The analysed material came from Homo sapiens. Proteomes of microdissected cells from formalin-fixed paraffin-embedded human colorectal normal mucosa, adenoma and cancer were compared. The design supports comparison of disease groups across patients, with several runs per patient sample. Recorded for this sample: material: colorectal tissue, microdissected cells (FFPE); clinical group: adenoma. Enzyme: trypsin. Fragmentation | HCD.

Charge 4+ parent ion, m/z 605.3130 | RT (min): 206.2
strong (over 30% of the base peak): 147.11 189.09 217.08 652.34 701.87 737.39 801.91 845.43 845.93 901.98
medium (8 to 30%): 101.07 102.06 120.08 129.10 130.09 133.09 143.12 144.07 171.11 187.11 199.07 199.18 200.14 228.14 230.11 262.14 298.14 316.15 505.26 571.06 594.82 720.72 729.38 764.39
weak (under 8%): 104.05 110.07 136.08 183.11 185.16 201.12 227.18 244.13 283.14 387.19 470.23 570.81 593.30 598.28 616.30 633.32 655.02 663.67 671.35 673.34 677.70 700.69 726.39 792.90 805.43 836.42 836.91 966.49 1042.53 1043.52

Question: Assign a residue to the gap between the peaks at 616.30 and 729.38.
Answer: The spacing comes out at 113.08. That corresponds to leucine or isoleucine (L/I), residue mass 113.08.

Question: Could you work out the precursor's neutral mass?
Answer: 2417.223 Da [(m/z − 1.00728) × 4].

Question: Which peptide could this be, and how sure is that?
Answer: DTVATQLSEAVDATRGAVQSGVDK (0.99)

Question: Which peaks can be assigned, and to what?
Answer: imm Q (101.07), imm E (102.06), y(1)-H2O (129.10), y(1)-NH3 (130.09), int(VA-CO) (143.12), y(1) (147.11), int(VA) (171.11), int(TV-H2O) (183.11), a(2) (189.09), b(2)-H2O (199.07), int(VQ-CO) (200.14), int(TV) (201.12), b(2) (217.08), int(VQ) (228.14), int(TQ) (230.11), y(2)-H2O (244.13), y(2) (262.14), b(3)-H2O (298.14), b(3) (316.15), b(4) (387.19), y(5) (505.26), y(12)^2 (594.82), b(6)-H2O (598.28), b(6) (616.30), y(6) (633.32), y(13)^2 (652.34), y(14)^2 (701.87), b(7) (729.38), y(15)^2 (737.39), y(16)-H2O^2 (792.90), y(16)^2 (801.91), y(17)-H2O^2 (836.42), y(17)-NH3^2 (836.91), y(17)^2 (845.43), y(17)^2+i (845.93), y(18)^2 (901.98), y(21)-NH3^2 (1043.52)